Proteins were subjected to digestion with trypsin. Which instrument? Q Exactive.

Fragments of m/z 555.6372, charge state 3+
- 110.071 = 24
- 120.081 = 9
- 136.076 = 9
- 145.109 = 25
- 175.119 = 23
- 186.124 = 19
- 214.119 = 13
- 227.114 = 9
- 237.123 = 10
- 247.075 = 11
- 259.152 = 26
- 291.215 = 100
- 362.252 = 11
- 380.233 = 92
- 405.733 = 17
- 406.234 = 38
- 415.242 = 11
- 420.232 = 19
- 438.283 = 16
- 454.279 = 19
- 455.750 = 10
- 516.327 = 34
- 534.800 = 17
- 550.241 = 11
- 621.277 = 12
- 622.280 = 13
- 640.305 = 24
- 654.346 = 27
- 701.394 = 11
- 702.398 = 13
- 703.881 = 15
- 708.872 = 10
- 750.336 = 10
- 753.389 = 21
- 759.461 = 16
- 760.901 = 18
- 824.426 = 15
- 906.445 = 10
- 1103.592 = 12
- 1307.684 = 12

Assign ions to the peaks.
291.215 is y1 +K[iTRAQ4plex] | 516.327 is y3 +PQ | 759.461 is y5 +SR | 380.233 is y5²⁺ | 1103.592 is y8 +TQD | 1307.684 is y10 +GF | 654.346 is y10²⁺ | 703.881 is y11²⁺ +V | 259.152 is b1 +[iTRAQ4plex]-N | 415.242 is b3 +VG | 906.445 is b7 | 120.081 is Imm-F | 145.109 is tag ion

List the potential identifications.
[iTRAQ4plex]-NVGFTQDSRPQK[iTRAQ4plex]
Reliability: near certain, 99%

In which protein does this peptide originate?
SPEM family member 3 (Spem3, A0A1B0GT45), residues 897 to 908.

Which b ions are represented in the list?
b1, b3 and b7.

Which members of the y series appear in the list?
y1, y3, y5, y8, y10 and y11.

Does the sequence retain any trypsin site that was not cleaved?
No missed sites.